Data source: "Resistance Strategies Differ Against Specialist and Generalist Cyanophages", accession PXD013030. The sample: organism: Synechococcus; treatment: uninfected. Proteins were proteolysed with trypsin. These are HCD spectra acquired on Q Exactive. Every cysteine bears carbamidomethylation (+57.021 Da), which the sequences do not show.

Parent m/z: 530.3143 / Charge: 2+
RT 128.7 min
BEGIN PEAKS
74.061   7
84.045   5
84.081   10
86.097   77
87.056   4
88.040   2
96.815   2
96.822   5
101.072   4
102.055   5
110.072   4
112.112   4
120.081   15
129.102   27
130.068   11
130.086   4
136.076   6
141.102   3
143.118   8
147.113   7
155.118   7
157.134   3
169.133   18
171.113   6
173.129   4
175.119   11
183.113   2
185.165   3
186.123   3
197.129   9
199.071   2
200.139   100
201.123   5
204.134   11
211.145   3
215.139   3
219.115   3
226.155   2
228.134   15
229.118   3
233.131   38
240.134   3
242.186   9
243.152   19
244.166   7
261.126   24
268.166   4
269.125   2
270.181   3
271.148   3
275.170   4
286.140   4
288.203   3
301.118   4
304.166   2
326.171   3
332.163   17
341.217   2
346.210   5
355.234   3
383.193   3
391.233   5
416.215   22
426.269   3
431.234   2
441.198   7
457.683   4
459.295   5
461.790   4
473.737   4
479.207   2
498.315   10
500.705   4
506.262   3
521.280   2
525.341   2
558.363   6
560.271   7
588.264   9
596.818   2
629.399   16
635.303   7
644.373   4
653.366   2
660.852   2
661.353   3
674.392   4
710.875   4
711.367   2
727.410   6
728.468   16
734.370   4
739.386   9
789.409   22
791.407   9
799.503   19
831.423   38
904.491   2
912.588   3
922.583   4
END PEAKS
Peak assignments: 84.081: immonium K-NH3, 86.097: immonium L/I, 129.102: y1-H2O, 130.086: y1-NH3, 147.113: y1, 186.123: y2-H2O, 197.129: b2-CH4SO, 204.134: y2, 233.131: a2, 261.126: b2, 268.166: b3-CH4SO, 270.181: VAV internal, 275.170: y3, 304.166: a3, 332.163: b3, 341.217: AVAV internal, 346.210: y4, 355.234: LAVA internal, 431.234: b4, 459.295: y5, 498.315: precursor-CH4SO++, 558.363: y6, 629.399: y7, 728.468: y8, 799.503: y9, 912.588: y10
Interpretation: M(ox)LAVAVLAAGK 0.99
Error: -1.7 ppm; Intensity explained: 38%; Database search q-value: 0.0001; Order taken from the database: none